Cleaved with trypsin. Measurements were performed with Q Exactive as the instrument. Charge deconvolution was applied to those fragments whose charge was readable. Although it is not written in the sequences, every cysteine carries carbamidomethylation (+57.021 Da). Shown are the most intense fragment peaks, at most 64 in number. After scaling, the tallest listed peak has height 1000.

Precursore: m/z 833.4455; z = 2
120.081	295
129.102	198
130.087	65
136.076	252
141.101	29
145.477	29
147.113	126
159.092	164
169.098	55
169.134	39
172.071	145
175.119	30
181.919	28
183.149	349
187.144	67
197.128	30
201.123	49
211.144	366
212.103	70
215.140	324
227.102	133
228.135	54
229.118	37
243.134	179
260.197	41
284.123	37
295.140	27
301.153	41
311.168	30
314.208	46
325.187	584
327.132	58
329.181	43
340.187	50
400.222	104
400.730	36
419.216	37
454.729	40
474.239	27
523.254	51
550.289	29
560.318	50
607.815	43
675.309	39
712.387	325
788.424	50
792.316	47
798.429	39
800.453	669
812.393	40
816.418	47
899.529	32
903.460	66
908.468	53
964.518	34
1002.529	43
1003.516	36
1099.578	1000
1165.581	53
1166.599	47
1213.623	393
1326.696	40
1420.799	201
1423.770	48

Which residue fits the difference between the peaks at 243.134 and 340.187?
The spacing comes out at 97.053. That corresponds to proline (P), residue mass 97.053.

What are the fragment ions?
129.102: y1-H2O+
130.087: y1-NH3+
147.113: y1+
159.092: imm W
215.140: a2+
243.134: b2+
260.197: y2+
325.187: int PLN
340.187: b3+
550.289: y9++
560.318: y4+
712.387: y12++
788.424: y6+
903.460: y7+
1002.529: y8+
1099.578: y9+
1213.623: y10+
1326.696: y11+
1423.770: y12+

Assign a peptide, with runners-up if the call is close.
LEPLNPVDLDNWIK (confident, 99%)

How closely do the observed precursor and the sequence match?
Calculation gives m/z 833.4460, hence an error of -0.6 ppm.

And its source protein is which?
Alpha-N-acetylglucosaminidase (NEMVEDRAFT_v1g89359, A7RQ06), residues 402 to 415.

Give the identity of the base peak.
What appears at m/z 1099.578 is y9+, namely the last 9 residues (PVDLDNWIK), charge 1+.

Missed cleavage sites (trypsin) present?
The peptide contains none.